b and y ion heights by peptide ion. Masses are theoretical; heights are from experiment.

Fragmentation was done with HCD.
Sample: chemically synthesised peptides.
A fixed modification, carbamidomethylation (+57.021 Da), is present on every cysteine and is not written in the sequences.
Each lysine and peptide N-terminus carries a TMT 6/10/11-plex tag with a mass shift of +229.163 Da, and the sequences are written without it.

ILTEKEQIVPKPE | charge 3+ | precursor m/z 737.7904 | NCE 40
699.4238 <100> <y4>; 650.8975 <91> <b7++>; 343.2543 <45> <b1>; 707.4395 <43> <b8++>; 756.9737 <36> <b9++>; 586.8682 <30> <b6++>; 245.1132 <26> <y2>; 456.3383 <26> <b2>; 686.4286 <18> <b4>; 798.4922 <17> <y5>
557.3860 <10> <b3>; 602.3711 <10> <y3>; 522.3469 <7> <b5++>; 1300.7877 <7> <b7>; 878.5165 <6> <y11++>; 763.4713 <5> <y9++>; 935.0585 <5> <y12++>; 1172.7291 <5> <b6>; 1413.8717 <5> <b8>; 148.0604 <3> <y1>
1512.9402 <3> <b9>; 350.2156 <2> <y4++>; 911.5764 <2> <y6>; 1032.6554 <2> <b12++>; 1039.6349 <2> <y7>

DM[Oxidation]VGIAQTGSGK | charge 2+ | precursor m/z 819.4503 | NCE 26
877.4941 <100> <y7>; 761.4065 <86> <b5>; 345.1971 <72> <b1>; 591.3010 <68> <b3>; 1047.5996 <58> <y9>; 806.4570 <50> <y6>; 678.3984 <48> <y5>; 577.3507 <46> <y4>; 960.5022 <44> <b7>; 832.4436 <43> <b6>
1293.7034 <43> <y11>; 1146.6680 <26> <y10>; 648.3224 <15> <b4>; 433.2972 <13> <y2>; 990.5781 <13> <y8>; 376.2757 <12> <y1>; 492.2325 <12> <b2>; 520.3292 <12> <y3>; 1061.5498 <12> <b8>

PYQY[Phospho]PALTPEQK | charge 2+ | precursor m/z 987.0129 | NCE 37
730.4297 <100> <y4>; 618.3448 <64> <b3>; 376.2757 <43> <y1>; 861.3745 <41> <b4>; 1112.6512 <38> <y8>; 490.2863 <33> <b2>; 504.3343 <30> <y2>; 831.4774 <26> <y5>; 1142.5485 <12> <b7>; 1029.4644 <10> <b6>
944.5614 <8> <y6>; 1015.5985 <7> <y7>; 633.3769 <4> <y3>; 1243.5962 <4> <b8>; 1355.6809 <4> <y9>; 327.2230 <3> <b1>

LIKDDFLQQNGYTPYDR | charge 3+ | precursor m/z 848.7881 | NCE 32
522.3287 <100> <b5++>; 175.1190 <44> <y1>; 464.8152 <33> <b4++>; 652.4049 <33> <b7++>; 716.4342 <33> <b8++>; 343.2543 <22> <b1>; 550.2620 <22> <y4>; 595.8629 <22> <b6++>; 780.4635 <22> <b9++>; 837.4850 <22> <b10++>
985.4374 <22> <y8>; 1185.6227 <22> <b16++>; 1501.7070 <22> <y12>; 865.9957 <11> <b11++>; 871.3945 <11> <y7>; 947.5273 <11> <b12++>; 1113.4960 <11> <y9>; 1241.5546 <11> <y10>

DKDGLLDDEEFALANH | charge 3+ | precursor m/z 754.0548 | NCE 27
903.9617 <100> <b12++>; 156.0768 <71> <y1>; 794.9089 <54> <b10++>; 868.4432 <44> <b11++>; 960.5038 <39> <b13++>; 409.2446 <38> <b3++>; 270.1197 <34> <y2>; 608.3529 <32> <b7++>; 1053.0438 <32> <b15++>; 665.8664 <31> <b8++>
996.0223 <31> <b14++>; 341.1568 <17> <y3>; 730.3877 <15> <b9++>; 550.8394 <11> <b6++>; 817.4820 <10> <b3>; 494.2974 <9> <b5++>; 454.2408 <8> <y4>; 345.1971 <6> <b1>; 672.3464 <5> <y6>; 1045.4585 <5> <y9>
525.2780 <4> <y5>; 930.4316 <4> <y8>; 437.7554 <3> <b4++>; 1443.6750 <3> <y13>; 801.3890 <2> <y7>